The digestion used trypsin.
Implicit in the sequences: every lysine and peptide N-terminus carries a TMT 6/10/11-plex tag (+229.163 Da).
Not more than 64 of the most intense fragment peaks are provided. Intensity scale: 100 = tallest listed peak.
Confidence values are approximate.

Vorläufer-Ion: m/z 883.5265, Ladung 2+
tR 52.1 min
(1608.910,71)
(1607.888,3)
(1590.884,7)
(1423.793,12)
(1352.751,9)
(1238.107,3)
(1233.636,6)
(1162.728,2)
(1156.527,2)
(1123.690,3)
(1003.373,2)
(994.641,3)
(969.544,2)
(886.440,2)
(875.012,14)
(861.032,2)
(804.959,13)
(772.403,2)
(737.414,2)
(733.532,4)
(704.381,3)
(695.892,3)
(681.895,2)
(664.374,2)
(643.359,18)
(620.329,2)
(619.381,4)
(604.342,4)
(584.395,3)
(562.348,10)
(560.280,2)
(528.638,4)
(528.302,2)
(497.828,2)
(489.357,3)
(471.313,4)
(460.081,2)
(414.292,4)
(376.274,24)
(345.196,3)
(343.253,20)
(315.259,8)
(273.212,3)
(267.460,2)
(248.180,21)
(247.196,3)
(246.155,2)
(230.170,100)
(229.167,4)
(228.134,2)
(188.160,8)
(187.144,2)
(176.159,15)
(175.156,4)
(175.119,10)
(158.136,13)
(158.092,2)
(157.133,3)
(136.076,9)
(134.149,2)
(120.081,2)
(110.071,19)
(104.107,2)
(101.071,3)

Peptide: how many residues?
9 residues.

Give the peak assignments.
y1 +K = 376.274, y2 +K = 733.532, y4 +NF = 994.641, y4++ = 497.828, y5 +E = 1123.690, y5++ = 562.348, y7 +ND = 1352.751, y8 +A = 1423.793, b1 +L = 343.253, b2 +A = 414.292, b4 +ND = 643.359, b5 +E = 772.403, b6 +N = 886.440, b8++ +FK = 695.892, a1 = 315.259, precursor-NH3++ = 875.012, immonium F = 120.081, intact tag = 230.170

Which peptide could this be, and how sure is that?
* LANDENFKK (confidence 0.98)